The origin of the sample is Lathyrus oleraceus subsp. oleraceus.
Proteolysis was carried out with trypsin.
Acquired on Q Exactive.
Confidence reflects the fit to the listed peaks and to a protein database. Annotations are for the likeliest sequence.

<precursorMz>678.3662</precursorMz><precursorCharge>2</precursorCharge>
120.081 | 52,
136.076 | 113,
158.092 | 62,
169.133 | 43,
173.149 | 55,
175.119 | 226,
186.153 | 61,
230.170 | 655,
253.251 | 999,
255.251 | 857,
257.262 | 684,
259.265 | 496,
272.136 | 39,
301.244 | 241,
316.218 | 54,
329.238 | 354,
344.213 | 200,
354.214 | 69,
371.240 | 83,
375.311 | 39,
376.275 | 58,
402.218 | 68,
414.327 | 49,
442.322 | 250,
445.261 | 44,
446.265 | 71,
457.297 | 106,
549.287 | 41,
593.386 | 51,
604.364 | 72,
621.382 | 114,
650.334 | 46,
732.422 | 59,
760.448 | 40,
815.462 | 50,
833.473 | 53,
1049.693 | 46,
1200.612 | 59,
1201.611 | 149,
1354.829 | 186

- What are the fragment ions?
  m/z 120.081: immonium F
m/z 136.076: immonium Y
m/z 158.092: y1-NH3
m/z 175.119: y1
m/z 230.170: cleaved tag
m/z 272.136: y2-NH3
m/z 316.218: a1
m/z 344.213: b1
m/z 457.297: b2
m/z 604.364: b3
m/z 732.422: b4
m/z 815.462: b5-H2O
m/z 833.473: b5

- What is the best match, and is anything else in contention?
  (+229.16)-NLFQTAYNR
Confidence: 99%